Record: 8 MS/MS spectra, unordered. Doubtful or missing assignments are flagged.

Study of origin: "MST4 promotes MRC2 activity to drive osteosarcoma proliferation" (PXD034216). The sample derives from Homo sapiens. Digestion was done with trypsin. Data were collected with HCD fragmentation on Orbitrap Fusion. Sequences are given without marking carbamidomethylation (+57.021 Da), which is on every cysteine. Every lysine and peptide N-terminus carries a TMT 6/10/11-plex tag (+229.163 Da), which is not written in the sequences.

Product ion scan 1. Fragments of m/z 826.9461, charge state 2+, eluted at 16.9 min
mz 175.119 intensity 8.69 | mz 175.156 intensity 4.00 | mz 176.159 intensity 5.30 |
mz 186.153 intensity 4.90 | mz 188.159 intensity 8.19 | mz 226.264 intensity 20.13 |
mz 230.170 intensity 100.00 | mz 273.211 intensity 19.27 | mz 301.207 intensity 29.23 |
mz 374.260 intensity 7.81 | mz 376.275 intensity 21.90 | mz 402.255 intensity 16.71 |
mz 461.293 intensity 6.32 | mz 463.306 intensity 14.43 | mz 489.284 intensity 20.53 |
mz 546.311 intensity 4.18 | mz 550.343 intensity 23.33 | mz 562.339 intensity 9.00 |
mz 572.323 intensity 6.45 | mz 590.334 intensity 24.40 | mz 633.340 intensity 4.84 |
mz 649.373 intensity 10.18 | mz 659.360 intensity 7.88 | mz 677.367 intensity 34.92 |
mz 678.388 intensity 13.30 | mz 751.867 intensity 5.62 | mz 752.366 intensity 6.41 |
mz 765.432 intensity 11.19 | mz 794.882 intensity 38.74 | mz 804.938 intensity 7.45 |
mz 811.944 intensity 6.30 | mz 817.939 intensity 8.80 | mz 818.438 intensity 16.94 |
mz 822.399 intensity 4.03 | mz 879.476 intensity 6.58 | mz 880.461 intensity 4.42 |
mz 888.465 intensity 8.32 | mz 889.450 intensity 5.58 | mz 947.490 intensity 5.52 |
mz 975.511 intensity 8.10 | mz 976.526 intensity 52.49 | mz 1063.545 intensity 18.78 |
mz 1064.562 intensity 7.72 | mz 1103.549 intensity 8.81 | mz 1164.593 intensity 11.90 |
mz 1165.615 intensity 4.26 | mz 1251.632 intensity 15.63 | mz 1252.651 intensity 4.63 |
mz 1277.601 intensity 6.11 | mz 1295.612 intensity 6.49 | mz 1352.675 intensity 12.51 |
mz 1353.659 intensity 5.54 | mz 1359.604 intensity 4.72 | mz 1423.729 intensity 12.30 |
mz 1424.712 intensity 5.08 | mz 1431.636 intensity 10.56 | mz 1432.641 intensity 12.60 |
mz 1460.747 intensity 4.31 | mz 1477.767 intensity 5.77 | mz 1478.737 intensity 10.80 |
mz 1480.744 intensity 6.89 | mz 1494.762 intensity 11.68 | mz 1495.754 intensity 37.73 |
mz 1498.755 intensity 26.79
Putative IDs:
  ATSTSPNSQSSK	confident
Mods: only the fixed ones; Calculated monoisotopic mass: 1651.8783 Da; From protein: Protein PRRC2C (PRRC2C, Q9Y520)
Fragment matches:
mz,ion
230.170,intact tag
273.211,a(1)
301.207,b(1)
374.260,a(2)
376.275,y(1)
402.255,b(2)
461.293,a(3)
463.306,y(2)
489.284,b(3)
550.343,y(3)
562.339,a(4)
572.323,b(4)-H2O
590.334,b(4)
649.373,a(5)
659.360,b(5)-H2O
677.367,b(5)
678.388,y(4)
765.432,y(5)
817.939,precursor-H2O 2+
818.438,precursor-NH3 2+
879.476,y(6)
888.465,b(7)
975.511,b(8)
976.526,y(7)
1063.545,y(8)
1103.549,b(9)
1164.593,y(9)
1251.632,y(10)
1277.601,b(11)
1352.675,y(11)

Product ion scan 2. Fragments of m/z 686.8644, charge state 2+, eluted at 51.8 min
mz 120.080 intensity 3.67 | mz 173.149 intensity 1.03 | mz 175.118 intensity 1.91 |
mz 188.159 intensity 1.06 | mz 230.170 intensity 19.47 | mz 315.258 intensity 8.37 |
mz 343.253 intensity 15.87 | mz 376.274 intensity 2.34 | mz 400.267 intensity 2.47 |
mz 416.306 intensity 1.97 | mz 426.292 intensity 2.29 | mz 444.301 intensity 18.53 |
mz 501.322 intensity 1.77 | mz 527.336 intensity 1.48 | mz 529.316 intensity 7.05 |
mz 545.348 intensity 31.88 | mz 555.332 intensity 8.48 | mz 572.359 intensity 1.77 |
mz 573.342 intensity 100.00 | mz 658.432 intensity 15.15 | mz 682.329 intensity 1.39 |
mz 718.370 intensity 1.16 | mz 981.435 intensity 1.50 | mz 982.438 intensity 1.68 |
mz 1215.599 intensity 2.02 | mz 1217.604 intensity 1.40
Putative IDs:
  ACGLSFSVFR	tentative
Fragment matches:
mz,ion
120.080,immonium F
175.118,y(1)
230.170,intact tag
718.370,b(5)

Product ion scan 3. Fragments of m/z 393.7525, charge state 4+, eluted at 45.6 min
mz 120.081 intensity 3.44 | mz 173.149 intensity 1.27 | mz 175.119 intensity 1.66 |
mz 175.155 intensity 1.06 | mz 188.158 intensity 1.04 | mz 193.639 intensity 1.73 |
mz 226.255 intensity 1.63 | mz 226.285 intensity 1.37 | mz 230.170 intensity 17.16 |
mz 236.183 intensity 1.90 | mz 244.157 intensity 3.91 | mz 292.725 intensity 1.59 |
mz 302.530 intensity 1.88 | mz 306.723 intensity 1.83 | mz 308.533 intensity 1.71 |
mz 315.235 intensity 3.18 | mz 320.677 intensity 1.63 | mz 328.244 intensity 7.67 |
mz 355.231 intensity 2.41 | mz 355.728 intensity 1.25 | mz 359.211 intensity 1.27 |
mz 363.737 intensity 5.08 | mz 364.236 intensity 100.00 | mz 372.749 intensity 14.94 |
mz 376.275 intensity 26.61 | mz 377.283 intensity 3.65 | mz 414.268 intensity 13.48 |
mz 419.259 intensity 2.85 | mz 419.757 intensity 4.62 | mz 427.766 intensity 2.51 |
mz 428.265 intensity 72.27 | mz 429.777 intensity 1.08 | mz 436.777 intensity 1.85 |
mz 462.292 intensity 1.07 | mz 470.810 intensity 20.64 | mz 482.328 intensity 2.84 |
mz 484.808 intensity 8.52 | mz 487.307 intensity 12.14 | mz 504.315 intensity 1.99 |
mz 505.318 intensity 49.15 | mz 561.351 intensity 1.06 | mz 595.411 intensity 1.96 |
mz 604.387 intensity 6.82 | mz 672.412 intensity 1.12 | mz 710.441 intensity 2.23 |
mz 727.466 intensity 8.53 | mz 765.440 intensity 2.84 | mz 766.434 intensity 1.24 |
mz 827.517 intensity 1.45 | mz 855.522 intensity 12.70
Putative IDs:
  RLLDQIVEK	confident
Mods: only the fixed ones; Calculated monoisotopic mass: 1570.9812 Da; From protein: Far upstream element-binding protein 1 (FUBP1, Q96AE4)
Fragment matches:
mz,ion
193.639,b(1) 2+
230.170,intact tag
244.157,y(2)-H2O 2+
306.723,b(3) 2+
355.231,b(4)-H2O 2+
364.236,b(4) 2+
376.275,y(1)
419.259,b(5)-H2O 2+
419.757,b(5)-NH3 2+
428.265,b(5) 2+
482.328,b(2)-NH3
484.808,b(6) 2+
487.307,y(2)-H2O
505.318,y(2)
595.411,b(3)-NH3
604.387,y(3)
710.441,b(4)-NH3
727.466,b(4)
827.517,y(5)-H2O
855.522,b(5)

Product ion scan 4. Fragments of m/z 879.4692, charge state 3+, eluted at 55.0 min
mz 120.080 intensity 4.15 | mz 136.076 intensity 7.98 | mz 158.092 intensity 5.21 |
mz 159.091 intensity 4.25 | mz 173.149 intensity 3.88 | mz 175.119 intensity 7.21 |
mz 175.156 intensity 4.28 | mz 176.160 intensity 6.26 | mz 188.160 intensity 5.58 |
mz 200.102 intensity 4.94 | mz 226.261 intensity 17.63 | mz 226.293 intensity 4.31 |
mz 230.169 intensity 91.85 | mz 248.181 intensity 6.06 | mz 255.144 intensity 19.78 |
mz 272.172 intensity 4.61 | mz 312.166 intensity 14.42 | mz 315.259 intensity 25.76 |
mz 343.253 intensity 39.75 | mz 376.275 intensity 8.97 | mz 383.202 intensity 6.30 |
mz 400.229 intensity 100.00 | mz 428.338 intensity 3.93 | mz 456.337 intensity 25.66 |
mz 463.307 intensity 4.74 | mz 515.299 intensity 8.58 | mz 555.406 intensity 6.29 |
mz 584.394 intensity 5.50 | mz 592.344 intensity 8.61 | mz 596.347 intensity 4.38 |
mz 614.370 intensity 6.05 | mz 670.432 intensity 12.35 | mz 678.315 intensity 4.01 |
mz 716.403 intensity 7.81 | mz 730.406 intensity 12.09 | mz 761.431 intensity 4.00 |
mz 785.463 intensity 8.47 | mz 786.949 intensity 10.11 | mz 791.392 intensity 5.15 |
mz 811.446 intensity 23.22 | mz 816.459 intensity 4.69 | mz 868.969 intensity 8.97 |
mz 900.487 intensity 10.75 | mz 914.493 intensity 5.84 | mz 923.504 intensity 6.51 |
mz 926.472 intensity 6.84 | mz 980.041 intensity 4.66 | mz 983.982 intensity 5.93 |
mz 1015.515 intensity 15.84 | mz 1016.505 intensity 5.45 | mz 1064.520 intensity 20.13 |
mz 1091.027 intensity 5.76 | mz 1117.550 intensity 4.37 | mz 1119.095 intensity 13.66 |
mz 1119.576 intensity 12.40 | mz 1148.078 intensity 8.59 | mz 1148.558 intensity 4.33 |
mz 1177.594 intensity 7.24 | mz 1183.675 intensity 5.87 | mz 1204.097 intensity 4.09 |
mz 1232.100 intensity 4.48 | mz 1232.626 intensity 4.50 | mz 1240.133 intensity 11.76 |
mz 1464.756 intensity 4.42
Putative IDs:
  IIVDDDDSKIWSLYDAGPR	confident
Mods: only the fixed ones; Calculated monoisotopic mass: 2635.3899 Da; From protein: Maspardin (SPG21, Q9NZD8)
Fragment matches:
mz,ion
136.076,immonium Y
158.092,y(1)-NH3
159.091,immonium W
175.119,y(1)
230.169,intact tag
255.144,y(2)-NH3
272.172,y(2)
312.166,y(3)-NH3
315.259,a(1)
343.253,b(1)
383.202,y(4)-NH3
400.229,y(4)
428.338,a(2)
456.337,b(2)
555.406,b(3)
670.432,b(4)
678.315,y(6)
730.406,b(9) 2+
785.463,b(5)
786.949,b(10) 2+
791.392,y(7)
811.446,y(12) 2+
868.969,y(13) 2+
900.487,b(6)
914.493,b(12)-H2O 2+
923.504,b(12) 2+
926.472,y(14) 2+
980.041,b(13) 2+
983.982,y(15) 2+
1015.515,b(7)
1064.520,y(9)
1091.027,y(17) 2+
1119.095,b(15) 2+
1177.594,y(10)

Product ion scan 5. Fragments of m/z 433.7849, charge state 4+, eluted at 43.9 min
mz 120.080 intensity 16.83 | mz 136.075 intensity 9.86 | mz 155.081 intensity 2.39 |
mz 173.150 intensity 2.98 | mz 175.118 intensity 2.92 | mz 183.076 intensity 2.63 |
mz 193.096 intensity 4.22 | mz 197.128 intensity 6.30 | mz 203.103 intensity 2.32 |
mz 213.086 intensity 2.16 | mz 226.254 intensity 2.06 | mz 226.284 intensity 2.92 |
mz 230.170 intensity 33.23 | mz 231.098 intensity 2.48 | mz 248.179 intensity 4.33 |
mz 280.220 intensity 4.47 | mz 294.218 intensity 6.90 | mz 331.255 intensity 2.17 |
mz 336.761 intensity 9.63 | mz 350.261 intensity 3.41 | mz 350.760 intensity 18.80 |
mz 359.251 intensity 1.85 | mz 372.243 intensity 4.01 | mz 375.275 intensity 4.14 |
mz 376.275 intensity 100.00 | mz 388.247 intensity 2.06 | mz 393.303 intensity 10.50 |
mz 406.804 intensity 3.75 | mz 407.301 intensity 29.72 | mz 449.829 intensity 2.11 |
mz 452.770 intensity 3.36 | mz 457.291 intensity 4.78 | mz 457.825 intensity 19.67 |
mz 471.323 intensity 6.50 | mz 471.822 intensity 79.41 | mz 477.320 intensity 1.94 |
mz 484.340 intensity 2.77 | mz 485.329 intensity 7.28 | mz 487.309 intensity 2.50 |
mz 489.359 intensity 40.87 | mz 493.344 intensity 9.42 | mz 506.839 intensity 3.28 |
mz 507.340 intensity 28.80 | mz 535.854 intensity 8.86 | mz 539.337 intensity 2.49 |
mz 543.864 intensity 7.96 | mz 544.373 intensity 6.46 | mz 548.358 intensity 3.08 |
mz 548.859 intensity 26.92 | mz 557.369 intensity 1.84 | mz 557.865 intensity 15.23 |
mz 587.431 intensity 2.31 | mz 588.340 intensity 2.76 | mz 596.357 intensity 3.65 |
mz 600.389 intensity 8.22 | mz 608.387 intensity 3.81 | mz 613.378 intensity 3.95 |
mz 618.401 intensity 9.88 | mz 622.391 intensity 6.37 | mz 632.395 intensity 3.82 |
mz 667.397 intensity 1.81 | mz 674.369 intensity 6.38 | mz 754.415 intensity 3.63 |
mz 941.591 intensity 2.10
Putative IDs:
  KLLEATELK	confident
Mods: only the fixed ones; Calculated monoisotopic mass: 1731.1115 Da; From protein: Spectrin alpha chain, non-erythrocytic 1 (SPTAN1, Q13813)
Fragment matches:
mz,ion
203.103,int TE-CO
213.086,int TE-H2O
230.170,intact tag
231.098,int TE
294.218,b(1) 2+
350.760,b(2) 2+
359.251,y(1)-NH3
376.275,y(1)
407.301,b(3) 2+
471.822,b(4) 2+
489.359,y(2)
507.340,b(5) 2+
548.859,b(6)-H2O 2+
557.865,b(6) 2+
587.431,b(1)
600.389,y(3)-H2O
613.378,b(7)-H2O 2+
618.401,y(3)
622.391,b(7) 2+

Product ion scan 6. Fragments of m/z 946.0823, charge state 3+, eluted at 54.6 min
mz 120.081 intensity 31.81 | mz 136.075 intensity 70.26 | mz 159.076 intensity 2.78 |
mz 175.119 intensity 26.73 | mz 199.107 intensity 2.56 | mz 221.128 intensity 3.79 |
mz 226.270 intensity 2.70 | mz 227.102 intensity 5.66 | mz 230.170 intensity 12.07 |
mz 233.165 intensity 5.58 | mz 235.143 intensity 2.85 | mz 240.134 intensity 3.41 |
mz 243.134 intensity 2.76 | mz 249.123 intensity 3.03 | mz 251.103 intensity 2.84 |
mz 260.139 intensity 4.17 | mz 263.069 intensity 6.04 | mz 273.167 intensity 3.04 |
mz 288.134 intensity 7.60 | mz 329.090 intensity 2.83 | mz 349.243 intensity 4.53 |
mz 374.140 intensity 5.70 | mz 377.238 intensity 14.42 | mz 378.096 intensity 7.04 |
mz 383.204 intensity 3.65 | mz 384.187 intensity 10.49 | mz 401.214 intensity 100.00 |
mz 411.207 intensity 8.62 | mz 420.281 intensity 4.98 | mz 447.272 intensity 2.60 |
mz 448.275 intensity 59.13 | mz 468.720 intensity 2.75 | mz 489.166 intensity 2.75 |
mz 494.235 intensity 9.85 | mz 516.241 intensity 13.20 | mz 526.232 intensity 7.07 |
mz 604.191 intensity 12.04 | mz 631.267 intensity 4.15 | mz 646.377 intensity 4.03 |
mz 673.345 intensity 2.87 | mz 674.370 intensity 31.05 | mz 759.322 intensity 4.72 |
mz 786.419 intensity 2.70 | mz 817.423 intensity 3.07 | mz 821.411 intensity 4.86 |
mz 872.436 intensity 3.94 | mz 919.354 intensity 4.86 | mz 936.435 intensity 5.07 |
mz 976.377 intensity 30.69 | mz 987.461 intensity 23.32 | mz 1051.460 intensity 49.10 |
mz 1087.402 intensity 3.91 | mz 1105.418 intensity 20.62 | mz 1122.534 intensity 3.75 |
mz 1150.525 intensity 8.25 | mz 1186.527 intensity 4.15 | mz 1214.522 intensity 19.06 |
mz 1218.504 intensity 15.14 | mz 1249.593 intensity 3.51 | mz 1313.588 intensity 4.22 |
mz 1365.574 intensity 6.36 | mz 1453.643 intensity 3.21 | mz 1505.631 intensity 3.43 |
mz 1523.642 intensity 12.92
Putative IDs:
  FAPEM(ox)DDYVGTFLEGCQDDPER	confident
Mods: oxidation on M5; Calculated monoisotopic mass: 2835.2207 Da; From protein: Myb-binding protein 1A (MYBBP1A, Q9BQG0)
Fragment matches:
mz,ion
120.081,immonium F
136.075,immonium Y
159.076,int GT
175.119,y(1)
199.107,int PE-CO
221.128,int TF-CO
227.102,int PE
230.170,intact tag
243.134,int LE
249.123,int TF
263.069,int M(ox)D
349.243,a(1)
374.140,int PEM(ox)
377.238,b(1)
378.096,int M(ox)DD
383.204,y(3)-H2O
384.187,y(3)-NH3
401.214,y(3)
420.281,a(2)
448.275,b(2)
489.166,int PEM(ox)D
516.241,y(4)
604.191,int PEM(ox)DD
631.267,y(5)
646.377,a(4)
674.370,b(4)
759.322,y(6)
821.411,b(5)
872.436,b(6)-CH4SO
919.354,y(7)
936.435,b(6)
976.377,y(8)
987.461,b(7)-CH4SO
1051.460,b(7)
1087.402,y(9)-H2O
1105.418,y(9)
1150.525,b(8)-CH4SO
1186.527,a(8)
1214.522,b(8)
1218.504,y(10)
1249.593,b(9)-CH4SO
1313.588,b(9)
1365.574,y(11)
1453.643,b(11)-H2O
1505.631,y(13)-H2O
1523.642,y(13)

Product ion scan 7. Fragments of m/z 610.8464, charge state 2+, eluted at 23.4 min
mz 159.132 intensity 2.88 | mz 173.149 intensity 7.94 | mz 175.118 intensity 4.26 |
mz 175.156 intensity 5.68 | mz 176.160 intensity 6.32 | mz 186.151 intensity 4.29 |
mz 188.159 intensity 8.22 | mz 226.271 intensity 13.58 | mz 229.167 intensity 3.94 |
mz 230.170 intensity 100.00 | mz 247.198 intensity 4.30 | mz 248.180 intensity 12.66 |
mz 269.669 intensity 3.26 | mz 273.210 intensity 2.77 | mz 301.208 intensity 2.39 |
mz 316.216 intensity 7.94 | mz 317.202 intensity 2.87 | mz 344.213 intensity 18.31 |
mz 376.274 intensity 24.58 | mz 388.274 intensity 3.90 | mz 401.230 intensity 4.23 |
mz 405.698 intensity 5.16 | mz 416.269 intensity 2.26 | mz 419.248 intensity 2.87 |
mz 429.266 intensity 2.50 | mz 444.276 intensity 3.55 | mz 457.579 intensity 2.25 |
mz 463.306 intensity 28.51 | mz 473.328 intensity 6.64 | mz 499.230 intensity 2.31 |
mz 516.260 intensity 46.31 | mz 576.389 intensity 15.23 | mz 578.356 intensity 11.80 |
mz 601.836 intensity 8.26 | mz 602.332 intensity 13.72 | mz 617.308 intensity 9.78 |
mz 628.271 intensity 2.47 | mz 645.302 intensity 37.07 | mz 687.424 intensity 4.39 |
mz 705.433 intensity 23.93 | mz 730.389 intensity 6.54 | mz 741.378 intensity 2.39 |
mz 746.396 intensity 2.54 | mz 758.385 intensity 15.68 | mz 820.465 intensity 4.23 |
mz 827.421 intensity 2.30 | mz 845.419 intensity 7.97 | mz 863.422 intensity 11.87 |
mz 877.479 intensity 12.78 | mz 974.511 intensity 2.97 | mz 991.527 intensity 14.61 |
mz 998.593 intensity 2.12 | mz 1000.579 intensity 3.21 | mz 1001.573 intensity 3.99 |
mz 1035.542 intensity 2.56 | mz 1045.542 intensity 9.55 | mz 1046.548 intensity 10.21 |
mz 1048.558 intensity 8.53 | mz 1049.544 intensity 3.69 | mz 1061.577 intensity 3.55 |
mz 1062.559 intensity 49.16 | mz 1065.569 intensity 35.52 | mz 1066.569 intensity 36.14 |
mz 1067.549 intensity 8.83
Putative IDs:
  NGDEISK	confident
Mods: only the fixed ones; Calculated monoisotopic mass: 1219.6814 Da; From protein: Carboxypeptidase A4 (CPA4, Q9UI42)
Fragment matches:
mz,ion
230.170,intact tag
316.216,a(1)
344.213,b(1)
376.274,y(1)
401.230,b(2)
463.306,y(2)
499.230,b(3)-NH3
516.260,b(3)
576.389,y(3)
601.836,precursor-H2O 2+
602.332,precursor-NH3 2+
617.308,a(4)
628.271,b(4)-NH3
645.302,b(4)
687.424,y(4)-H2O
705.433,y(4)
730.389,a(5)
758.385,b(5)
820.465,y(5)
845.419,b(6)
877.479,y(6)

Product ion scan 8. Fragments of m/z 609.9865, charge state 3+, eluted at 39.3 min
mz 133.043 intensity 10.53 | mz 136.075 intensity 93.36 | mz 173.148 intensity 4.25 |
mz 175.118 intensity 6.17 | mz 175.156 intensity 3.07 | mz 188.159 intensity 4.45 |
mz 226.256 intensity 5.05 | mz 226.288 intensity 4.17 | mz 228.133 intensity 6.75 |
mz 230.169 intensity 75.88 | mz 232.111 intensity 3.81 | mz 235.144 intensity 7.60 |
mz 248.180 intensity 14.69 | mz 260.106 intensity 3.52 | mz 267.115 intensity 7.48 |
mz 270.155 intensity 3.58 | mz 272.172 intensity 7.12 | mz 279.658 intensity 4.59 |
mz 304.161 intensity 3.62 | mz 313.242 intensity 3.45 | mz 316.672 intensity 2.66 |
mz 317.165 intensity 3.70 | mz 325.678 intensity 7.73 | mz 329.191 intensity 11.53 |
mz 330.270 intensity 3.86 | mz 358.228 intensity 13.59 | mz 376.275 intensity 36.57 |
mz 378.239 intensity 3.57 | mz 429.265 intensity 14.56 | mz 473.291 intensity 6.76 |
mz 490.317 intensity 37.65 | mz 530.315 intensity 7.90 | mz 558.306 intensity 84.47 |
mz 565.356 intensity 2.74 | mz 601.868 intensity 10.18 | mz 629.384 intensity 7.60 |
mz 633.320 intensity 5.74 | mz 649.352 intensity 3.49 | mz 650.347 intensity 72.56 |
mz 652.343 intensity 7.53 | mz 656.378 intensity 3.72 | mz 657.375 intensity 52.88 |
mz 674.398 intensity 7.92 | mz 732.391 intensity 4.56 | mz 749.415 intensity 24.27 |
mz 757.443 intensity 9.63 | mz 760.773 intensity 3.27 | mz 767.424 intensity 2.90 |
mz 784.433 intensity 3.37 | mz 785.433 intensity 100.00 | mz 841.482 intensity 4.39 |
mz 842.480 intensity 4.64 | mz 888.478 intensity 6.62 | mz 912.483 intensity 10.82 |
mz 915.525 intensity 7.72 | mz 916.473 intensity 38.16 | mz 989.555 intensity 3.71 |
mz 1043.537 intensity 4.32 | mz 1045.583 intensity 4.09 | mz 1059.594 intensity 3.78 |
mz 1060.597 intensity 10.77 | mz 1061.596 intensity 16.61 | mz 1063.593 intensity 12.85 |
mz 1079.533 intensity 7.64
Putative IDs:
  QAEVQMYVCNK	confident
Mods: only the fixed ones; Calculated monoisotopic mass: 1826.9425 Da; From protein: Procollagen galactosyltransferase 1 (COLGALT1, Q8NBJ5)
Fragment matches:
mz,ion
133.043,immonium C(cam)
136.075,immonium Y
228.133,int VQ
230.169,intact tag
232.111,int QM-CO
260.106,int QM
317.165,y(3)-NH3 2+
325.678,y(3) 2+
358.228,b(1)
376.275,y(1)
429.265,b(2)
473.291,y(2)-NH3
490.317,y(2)
530.315,a(3)
558.306,b(3)
629.384,a(4)
633.320,y(3)-NH3
650.347,y(3)
657.375,b(4)
732.391,y(4)-NH3
749.415,y(4)
757.443,a(5)
767.424,b(5)-H2O
785.433,b(5)
888.478,a(6)
912.483,y(5)
916.473,b(6)
1079.533,b(7)